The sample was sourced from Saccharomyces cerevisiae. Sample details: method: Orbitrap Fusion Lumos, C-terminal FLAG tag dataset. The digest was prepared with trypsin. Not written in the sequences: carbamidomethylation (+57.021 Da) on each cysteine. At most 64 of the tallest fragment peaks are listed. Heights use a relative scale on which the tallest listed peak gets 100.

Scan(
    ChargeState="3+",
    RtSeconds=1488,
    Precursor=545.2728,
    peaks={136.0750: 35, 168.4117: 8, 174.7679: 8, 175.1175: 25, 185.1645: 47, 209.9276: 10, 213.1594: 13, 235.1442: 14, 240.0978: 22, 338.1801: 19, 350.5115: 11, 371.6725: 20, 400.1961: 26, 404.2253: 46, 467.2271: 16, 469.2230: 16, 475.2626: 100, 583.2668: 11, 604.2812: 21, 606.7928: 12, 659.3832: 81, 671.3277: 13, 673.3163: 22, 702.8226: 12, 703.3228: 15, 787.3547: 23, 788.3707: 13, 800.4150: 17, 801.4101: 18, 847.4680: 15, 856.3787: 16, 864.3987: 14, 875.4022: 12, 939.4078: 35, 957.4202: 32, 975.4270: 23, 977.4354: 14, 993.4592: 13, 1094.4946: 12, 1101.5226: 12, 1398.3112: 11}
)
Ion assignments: 175.1175 [y1 +R], 338.1801 [y2 +Y], 467.2271 [y3 +E], 604.2812 [y4 +H], 864.3987 [y6 +M(+15.99)L], 1094.4946 [y8 +TE], 583.2668 [y9²⁺ +A], 213.1594 [b2 +IV], 975.4270 [y7-H2O], 1101.5226 [y9-CH4SO], 702.8226 [y11-NH3²⁺], 185.1645 [a2], 136.0750 [imm(Y)], 703.3228 [y11-NH3²⁺ iso1]
Top candidate: IVQQATEM(+15.99)LHEYR (99%)
Mods: oxidation on M8; Chemical formula: C70H112N20O23S; Calculated mass: 1632.7930 Da; Error: +2.2 ppm; Explained intensity: 30%; From protein: Exocyst complex component SEC6 (SEC6, P32844); Precursor neutral mass: 1632.797 Da; Residues whose order the peaks leave open: I1-V2, T6-E7, M8-L9